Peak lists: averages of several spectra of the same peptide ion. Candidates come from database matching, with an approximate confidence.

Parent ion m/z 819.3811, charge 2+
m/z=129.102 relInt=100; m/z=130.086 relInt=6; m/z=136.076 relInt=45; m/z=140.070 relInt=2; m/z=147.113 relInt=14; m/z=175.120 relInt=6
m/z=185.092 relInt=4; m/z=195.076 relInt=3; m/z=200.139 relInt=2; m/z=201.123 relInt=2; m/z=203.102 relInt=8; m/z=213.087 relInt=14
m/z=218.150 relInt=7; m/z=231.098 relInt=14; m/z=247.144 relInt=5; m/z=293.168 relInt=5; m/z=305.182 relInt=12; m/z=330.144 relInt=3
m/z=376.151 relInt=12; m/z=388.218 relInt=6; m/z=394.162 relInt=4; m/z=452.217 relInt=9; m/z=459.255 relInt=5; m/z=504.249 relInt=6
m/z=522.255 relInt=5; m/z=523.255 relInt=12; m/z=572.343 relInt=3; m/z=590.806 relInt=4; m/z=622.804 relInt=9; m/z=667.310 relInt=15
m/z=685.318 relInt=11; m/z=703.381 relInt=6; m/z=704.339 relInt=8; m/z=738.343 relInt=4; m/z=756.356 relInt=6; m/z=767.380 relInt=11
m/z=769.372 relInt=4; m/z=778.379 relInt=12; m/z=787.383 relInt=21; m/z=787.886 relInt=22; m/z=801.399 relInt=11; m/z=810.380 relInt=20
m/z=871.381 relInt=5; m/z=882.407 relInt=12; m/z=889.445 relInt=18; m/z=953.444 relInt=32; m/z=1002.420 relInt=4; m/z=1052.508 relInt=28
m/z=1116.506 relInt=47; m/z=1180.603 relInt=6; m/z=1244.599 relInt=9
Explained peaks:
y1	147.11
y2	218.15
y3	305.18
y4	452.22
y5	523.26
y7	767.38
y8	882.41
y9	953.44
y10	1116.51
y11	1244.60
y11²⁺	622.80
y12²⁺	704.34
b2	231.10
b3	394.16
b4	522.26
b5	685.32
b6	756.36
b7	871.38
b8	1002.42
y1-H2O	129.10
y1-NH3	130.09
y2-H2O	200.14
y2-NH3	201.12
y4-CH4SO	388.22
y5-CH4SO	459.26
y6-CH4SO	572.34
y7-CH4SO	703.38
y9-CH4SO	889.45
y10-CH4SO	1052.51
y11-CH4SO	1180.60
y11-CH4SO²⁺	590.81
b2-H2O	213.09
b3-H2O	376.15
b4-H2O	504.25
b6-H2O	738.34
a2	203.10
precursor-CH4SO²⁺	787.38
precursor-H2O²⁺	810.38
imm(Y)	136.08
precursor-CH4SO²⁺ M+1	787.89
Sequence: ETYKYADMLAM(ox)SAK [almost certain, 99%]
PTMs: oxidation on M11
Formula: C71H112N16O24S2
Monoisotopic mass: 1636.7477 Da
Intensity explained: 89%
Backbone bonds with an ion: 12 of 13
Source protein: Tryptophanase (tnaA, P0A853)
Protein positions: 256-269
Order not fixed by the main ion series: E1-T2

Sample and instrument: Taxon: Escherichia coli. The peptide ions were fragmented by HCD.